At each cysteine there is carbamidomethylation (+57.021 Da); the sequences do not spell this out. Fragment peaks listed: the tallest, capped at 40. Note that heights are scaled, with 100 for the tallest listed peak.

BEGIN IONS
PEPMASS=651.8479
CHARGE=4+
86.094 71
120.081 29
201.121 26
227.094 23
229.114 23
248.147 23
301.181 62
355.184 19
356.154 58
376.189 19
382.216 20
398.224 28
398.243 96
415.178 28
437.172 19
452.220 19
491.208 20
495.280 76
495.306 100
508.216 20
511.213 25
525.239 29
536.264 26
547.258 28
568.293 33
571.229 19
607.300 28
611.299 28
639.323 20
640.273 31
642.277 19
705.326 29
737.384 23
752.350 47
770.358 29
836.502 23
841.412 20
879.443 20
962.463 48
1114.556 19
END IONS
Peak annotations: 398.243 = y(4), 248.147 = y(5)^2, 836.502 = y(8), 770.358 = b(8), 525.239 = b(5)-H2O, 752.350 = b(8)-H2O, 86.094 = L/I immonium, 120.081 = F immonium
Suggested sequence: QEGLDGGLPEEVLFGNLDLLPPPGK
Match probability: 0.60
Also possible: nothing close
Neutral mass: 2603.362 Da

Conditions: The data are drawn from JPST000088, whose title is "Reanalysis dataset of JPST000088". Species of origin: Homo sapiens. Enzymatic digestion was performed using trypsin. Acquisition was done on TripleTOF 5600.